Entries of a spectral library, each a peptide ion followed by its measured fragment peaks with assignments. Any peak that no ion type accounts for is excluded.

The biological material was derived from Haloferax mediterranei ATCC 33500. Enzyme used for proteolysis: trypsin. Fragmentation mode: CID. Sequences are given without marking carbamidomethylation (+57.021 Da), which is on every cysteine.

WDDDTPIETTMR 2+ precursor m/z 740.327
ion at 159.09, 0.532 W immonium
ion at 175.12, 0.178 y1
ion at 302.11, 0.368 b2
ion at 407.21, 0.171 y3
ion at 508.25, 0.256 y4
ion at 514.15, 0.098 b4-H2O
ion at 532.17, 0.210 b4
ion at 615.21, 0.106 b5-H2O
ion at 633.21, 0.174 b5
ion at 637.29, 0.286 y5
ion at 731.32, 0.175 parent-H2O(2+)
ion at 731.82, 0.230 parent-NH3(2+)
ion at 750.38, 0.135 y6
ion at 847.44, 1.000 y7
ion at 948.48, 0.134 y8
ion at 1293.57, 0.111 y11
Certainty: confident, 99%

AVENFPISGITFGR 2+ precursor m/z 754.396
ion at 72.08, 0.179 V immonium
ion at 102.05, 0.129 E immonium
ion at 120.08, 0.098 F immonium
ion at 143.12, 0.558 a2
ion at 171.11, 0.144 b2
ion at 232.14, 0.174 y2
ion at 272.16, 0.087 a3
ion at 300.15, 0.254 b3
ion at 379.20, 0.106 y3
ion at 414.19, 0.140 b4
ion at 474.26, 0.109 y9(2+)
ion at 480.24, 0.108 y4
ion at 544.23, 0.225 b5-NH3
ion at 561.26, 0.636 b5
ion at 576.32, 0.089 y5-NH3
ion at 650.36, 0.172 y6
ion at 669.34, 0.145 y12(2+)
ion at 737.39, 0.325 y7
ion at 745.88, 0.119 parent-NH3(2+)
ion at 947.53, 1.000 y9
ion at 1094.60, 0.134 y10
ion at 1208.61, 0.133 y11
Certainty: confident, 99%

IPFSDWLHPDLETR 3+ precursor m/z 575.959
ion at 70.06, 0.874 P immonium
ion at 86.10, 1.000 L/I immonium
ion at 87.10, 0.082 L/I immonium iso1
ion at 110.07, 0.490 H immonium
ion at 120.08, 0.099 F immonium
ion at 158.09, 0.129 y1-NH3
ion at 159.09, 0.185 W immonium
ion at 183.15, 0.321 a2
ion at 211.14, 0.372 b2
ion at 217.13, 0.281 int. PF-CO
ion at 245.13, 0.285 int. PF
ion at 276.16, 0.250 y2
ion at 350.14, 0.069 int. FSD
ion at 365.68, 0.159 y6(2+)
ion at 434.23, 0.170 y7(2+)
ion at 455.21, 0.070 int. PDLE
ion at 498.75, 0.235 b8(2+)
ion at 518.28, 0.141 y4
ion at 583.80, 0.207 y9(2+)
ion at 684.82, 0.255 y11(2+)
ion at 685.33, 0.270 y11(2+) iso1
ion at 725.84, 0.083 b12(2+)
ion at 730.37, 0.444 y6
ion at 758.36, 0.737 y12(2+)
ion at 806.89, 0.339 y13(2+)
ion at 807.39, 0.447 y13(2+) iso1
ion at 867.43, 0.122 y7
Certainty: confident, 99%

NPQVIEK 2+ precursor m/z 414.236
ion at 70.06, 0.460 P immonium
ion at 86.10, 0.329 L/I immonium
ion at 87.05, 0.482 a1
ion at 102.05, 0.269 E immonium
ion at 129.10, 0.339 y1-H2O
ion at 147.11, 0.617 y1
ion at 184.11, 0.269 a2
ion at 194.09, 0.134 b2-H2O
ion at 195.08, 0.440 b2-NH3
ion at 212.10, 0.207 b2
ion at 258.14, 0.221 y2-H2O
ion at 276.16, 0.297 y2
ion at 299.68, 0.151 y5-H2O(2+)
ion at 348.70, 0.196 y6-NH3(2+)
ion at 357.21, 1.000 y6(2+)
ion at 371.22, 0.241 y3-H2O
ion at 389.24, 0.321 y3
ion at 405.72, 0.728 parent-NH3(2+)
ion at 616.36, 0.158 y5
ion at 681.35, 0.179 b6
Certainty: confident, 98%